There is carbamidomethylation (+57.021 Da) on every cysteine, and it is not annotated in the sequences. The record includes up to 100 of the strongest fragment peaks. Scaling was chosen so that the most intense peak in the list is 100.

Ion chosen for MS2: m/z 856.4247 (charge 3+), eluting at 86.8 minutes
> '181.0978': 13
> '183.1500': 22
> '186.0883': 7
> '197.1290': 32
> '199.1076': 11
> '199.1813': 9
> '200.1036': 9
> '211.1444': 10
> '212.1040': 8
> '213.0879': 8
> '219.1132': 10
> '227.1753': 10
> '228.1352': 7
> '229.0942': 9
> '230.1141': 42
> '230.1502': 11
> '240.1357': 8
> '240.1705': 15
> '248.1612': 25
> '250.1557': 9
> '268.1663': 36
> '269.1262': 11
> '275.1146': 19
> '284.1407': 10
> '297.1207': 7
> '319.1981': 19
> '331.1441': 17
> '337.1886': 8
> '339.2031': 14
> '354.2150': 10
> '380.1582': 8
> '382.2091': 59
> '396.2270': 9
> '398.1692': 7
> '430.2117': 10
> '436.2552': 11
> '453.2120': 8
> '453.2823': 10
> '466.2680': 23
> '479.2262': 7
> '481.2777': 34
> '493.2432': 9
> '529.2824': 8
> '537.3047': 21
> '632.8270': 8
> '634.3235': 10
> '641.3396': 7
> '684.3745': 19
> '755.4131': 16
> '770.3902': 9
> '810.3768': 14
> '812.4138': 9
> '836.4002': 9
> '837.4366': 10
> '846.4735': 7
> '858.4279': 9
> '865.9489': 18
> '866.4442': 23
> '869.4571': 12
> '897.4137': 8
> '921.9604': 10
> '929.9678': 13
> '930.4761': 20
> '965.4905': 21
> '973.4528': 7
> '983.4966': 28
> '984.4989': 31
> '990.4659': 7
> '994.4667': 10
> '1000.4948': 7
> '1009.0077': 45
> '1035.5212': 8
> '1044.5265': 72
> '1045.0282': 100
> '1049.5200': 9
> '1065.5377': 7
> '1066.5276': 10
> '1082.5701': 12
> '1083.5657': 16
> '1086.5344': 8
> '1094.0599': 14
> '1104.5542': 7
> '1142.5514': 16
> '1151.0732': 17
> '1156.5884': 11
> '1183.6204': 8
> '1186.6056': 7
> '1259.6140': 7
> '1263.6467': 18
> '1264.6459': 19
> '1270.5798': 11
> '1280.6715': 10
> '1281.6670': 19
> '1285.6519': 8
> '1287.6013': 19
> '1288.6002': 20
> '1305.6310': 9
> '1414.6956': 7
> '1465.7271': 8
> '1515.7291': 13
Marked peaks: 248.1612 is y2; 319.1981 is y3; 466.2680 is y4; 537.3047 is y5; 684.3745 is y6; 755.4131 is y7; 869.4571 is y8; 983.4966 is y9; 1082.5701 is y10; 1183.6204 is y11; 1280.6715 is y12; 866.4442 is y16++; 268.1663 is b3; 396.2270 is b4; 493.2432 is b5; 973.4528 is b9; 1086.5344 is b10; 1287.6013 is b12; 230.1502 is y2-H2O; 965.4905 is y9-H2O; 1065.5377 is y10-NH3; 1263.6467 is y12-NH3; 250.1557 is b3-H2O; 1270.5798 is b12-NH3; 240.1705 is a3; 1259.6140 is a12; 339.2031 is int(PIQ); 453.2120 is int(DHLS); 984.4989 is y9 M+1; 1264.6459 is y12-NH3 M+1; 1288.6002 is b12 M+1
Top hit: GPIQN(-nh3)LDDHLSNPTVNNAFAFATK
ID confidence: weak, 40%
Also possible: GPIQNLDDHLSN(-nh3)PTVNNAFAFATK [very weak, 25%]; anything else [very weak, 35%]
These differ only in where the modification sits.
Measured neutral mass: 2566.252 Da

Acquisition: Sample from Chlamydomonas reinhardtii. The protease used was trypsin. Instrument: Orbitrap Exploris 480.